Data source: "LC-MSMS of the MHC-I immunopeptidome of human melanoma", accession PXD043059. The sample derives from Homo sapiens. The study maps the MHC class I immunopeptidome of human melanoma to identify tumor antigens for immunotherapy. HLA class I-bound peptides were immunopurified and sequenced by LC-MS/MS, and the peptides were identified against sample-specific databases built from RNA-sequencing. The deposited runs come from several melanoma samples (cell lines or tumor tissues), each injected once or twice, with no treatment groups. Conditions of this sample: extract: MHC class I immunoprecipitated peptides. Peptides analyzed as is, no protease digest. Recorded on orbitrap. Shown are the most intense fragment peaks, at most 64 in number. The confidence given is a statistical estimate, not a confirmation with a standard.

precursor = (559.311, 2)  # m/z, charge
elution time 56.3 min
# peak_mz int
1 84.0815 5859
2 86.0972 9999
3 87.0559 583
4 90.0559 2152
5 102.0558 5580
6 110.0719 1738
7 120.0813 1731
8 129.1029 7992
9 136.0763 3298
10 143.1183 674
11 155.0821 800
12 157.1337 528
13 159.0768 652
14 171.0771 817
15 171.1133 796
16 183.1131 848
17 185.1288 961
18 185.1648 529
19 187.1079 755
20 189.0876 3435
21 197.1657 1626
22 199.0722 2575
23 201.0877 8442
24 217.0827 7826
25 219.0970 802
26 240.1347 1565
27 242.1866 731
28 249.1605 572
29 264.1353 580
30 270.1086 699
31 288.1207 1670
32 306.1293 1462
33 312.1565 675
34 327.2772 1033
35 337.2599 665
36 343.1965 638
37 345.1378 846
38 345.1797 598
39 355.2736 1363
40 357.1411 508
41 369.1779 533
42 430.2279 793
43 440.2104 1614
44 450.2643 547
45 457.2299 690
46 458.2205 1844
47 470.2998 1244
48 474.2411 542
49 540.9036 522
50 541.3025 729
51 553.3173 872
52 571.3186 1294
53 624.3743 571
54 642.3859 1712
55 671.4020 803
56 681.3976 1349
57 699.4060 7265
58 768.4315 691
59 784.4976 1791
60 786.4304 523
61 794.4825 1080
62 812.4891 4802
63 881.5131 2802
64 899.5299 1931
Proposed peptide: KIIDTAGLSEA [99%]
Explained intensity: 68%
Bond coverage: 8 of 10
Order not fixed by the main ion series: K1-I2, T5-A6
Interpreted peaks: 86.10 -> imm. L/I, 201.09 -> y_2-H2O, 217.08 -> internal DT, 699.41 -> b_7, 84.08 -> imm. K-NH3, 102.06 -> imm. E, 812.49 -> b_8, 189.09 -> internal DT-CO, 881.51 -> b_9-H2O, 199.07 -> internal DT-H2O, 90.06 -> y_1, 899.53 -> b_9, 458.22 -> y_5-H2O, 784.50 -> a_8, 642.39 -> b_6, 288.12 -> y_3-H2O, 306.13 -> y_3, 355.27 -> b_3, 681.40 -> b_7-H2O, 470.30 -> b_4, 794.48 -> b_8-H2O, 327.28 -> a_3, 219.10 -> y_2, 171.11 -> internal GL, 242.19 -> b_2, 143.12 -> internal GL-CO, 337.26 -> b_3-H2O, 343.20 -> internal TAGL, 624.37 -> b_6-H2O, 450.26 -> b_9²⁺